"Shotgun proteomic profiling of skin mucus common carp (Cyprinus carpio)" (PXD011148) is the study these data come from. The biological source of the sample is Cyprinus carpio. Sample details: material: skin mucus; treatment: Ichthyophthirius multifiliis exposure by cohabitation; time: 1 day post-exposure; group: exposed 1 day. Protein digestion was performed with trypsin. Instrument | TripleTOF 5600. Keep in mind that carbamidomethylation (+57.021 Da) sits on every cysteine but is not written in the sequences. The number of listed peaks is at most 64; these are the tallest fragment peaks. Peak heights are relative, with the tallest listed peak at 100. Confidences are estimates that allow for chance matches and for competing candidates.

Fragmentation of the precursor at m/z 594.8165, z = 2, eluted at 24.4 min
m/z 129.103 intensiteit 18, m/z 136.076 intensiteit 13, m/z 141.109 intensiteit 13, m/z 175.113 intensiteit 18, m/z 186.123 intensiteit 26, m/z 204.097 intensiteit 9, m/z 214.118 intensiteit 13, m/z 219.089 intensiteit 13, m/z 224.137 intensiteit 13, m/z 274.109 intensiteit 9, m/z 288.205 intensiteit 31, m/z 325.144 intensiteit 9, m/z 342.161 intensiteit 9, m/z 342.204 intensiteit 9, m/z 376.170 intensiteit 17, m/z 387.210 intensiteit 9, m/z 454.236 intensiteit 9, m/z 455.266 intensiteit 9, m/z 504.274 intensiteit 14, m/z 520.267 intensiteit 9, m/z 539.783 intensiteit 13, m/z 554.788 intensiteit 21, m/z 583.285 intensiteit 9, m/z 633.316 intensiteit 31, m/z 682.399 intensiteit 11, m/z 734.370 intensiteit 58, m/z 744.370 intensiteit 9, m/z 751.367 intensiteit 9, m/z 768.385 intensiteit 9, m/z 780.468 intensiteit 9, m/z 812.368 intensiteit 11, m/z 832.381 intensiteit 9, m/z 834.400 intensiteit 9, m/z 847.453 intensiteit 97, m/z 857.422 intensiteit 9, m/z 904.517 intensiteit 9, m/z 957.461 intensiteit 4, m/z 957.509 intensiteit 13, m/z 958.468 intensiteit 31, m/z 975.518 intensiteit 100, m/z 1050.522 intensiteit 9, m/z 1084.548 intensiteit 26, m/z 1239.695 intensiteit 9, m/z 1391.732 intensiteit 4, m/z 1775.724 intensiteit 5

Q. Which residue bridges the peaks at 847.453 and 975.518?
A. The gap equals 128.065 and corresponds to glutamine (Q), which has a residue mass of 128.059.

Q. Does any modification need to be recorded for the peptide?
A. No, none to report.

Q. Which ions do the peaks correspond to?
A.
  288.205 y2 +IR
  504.274 y4 +SE
  633.316 y5 +E
  734.370 y6 +T
  847.453 y7 +L
  975.518 y8 +Q
  214.118 b2 +NV
  455.266 b4 +QL
  957.509 y8-H2O
  958.468 y8-NH3
  186.123 a2

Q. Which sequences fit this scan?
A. NVQLTESEIR
Estimated probability: 0.99

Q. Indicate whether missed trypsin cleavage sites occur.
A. None present.

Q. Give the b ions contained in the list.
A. b2 and b4.

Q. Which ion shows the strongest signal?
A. The peak at m/z 975.518 is the ion y8, which here means the last 8 residues (QLTESEIR), charge 1+.

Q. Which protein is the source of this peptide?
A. Serine/threonine-protein phosphatase (LOC109055627, A0A8C1MG31), residues 58 to 67 (other genes whose proteins hold it: 8).